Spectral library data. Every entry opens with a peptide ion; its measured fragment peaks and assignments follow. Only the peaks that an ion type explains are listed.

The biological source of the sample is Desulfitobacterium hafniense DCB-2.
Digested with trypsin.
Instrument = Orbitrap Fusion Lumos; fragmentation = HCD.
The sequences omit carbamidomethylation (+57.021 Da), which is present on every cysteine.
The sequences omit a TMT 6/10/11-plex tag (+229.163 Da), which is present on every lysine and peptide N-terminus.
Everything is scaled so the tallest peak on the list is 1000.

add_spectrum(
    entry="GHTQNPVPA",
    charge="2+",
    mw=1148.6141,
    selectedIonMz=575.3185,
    peaks=[(101.0714, 49, "imm(Q)"), (110.0718, 68, "imm(H)"), (187.1086, 608, "y2"), (230.1148, 30, "internal-TQ"), (230.1712, 119, "intact tag"), (287.1930, 64, "b1"), (318.1787, 158, "b4-H2O^2"), (327.1842, 208, "b4^2"), (344.1594, 41, "internal-TQN"), (375.2005, 220, "b5-H2O^2"), (375.6927, 166, "b5-NH3^2"), (384.2060, 1000, "b5^2"), (396.2584, 114, "a2"), (423.7278, 97, "b6-H2O^2"), (424.2195, 57, "b6-NH3^2"), (424.2531, 304, "b2"), (432.7325, 397, "b6^2"), (441.2143, 34, "internal-TQNP"), (497.3053, 44, "a3"), (507.2905, 75, "b3-H2O"), (525.3018, 148, "b3"), (625.3654, 33, "a4"), (635.3503, 44, "b4-H2O"), (653.3611, 188, "b4"), (739.4101, 62, "a5"), (749.3938, 75, "b5-H2O"), (750.3779, 68, "b5-NH3"), (767.4040, 536, "b5"), (864.4566, 113, "b6"), (935.5319, 100, "a7"), (963.5284, 45, "b7")]
)
Estimated confidence: 99%

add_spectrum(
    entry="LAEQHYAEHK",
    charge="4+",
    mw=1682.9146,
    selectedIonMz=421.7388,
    peaks=[(101.0714, 39, "imm(Q)"), (102.0554, 82, "imm(E)"), (110.0718, 1000, "imm(H)"), (136.0764, 171, "imm(Y)"), (207.1138, 69, "internal-YA-CO"), (230.1713, 415, "intact tag"), (235.1091, 36, "internal-YA"), (249.0995, 125, "internal-EH-H2O"), (257.1725, 151, "y2^2"), (267.1099, 37, "internal-EH"), (273.1359, 84, "internal-HY-CO"), (301.1313, 57, "internal-HY"), (312.6886, 65, "y3-H2O^2"), (315.2612, 87, "a1"), (343.2564, 227, "b1"), (357.2128, 46, "y4^2"), (376.2781, 480, "y1"), (386.2991, 54, "a2"), (395.7263, 21, "b5-H2O^2"), (396.2191, 33, "b5-NH3^2"), (404.7320, 101, "b5^2"), (414.2939, 259, "b2"), (438.7450, 47, "y5^2"), (486.2639, 32, "b6^2"), (501.2119, 30, "internal-HYAE"), (513.3378, 171, "y2"), (515.3423, 89, "a3"), (521.7833, 31, "b7^2"), (543.3373, 282, "b3"), (624.3693, 26, "y3-H2O"), (642.3813, 58, "y3"), (643.3990, 43, "a4"), (671.3965, 237, "b4"), (713.4188, 70, "y4"), (808.4568, 30, "b5"), (876.4826, 56, "y5")]
)
Estimated confidence: 99%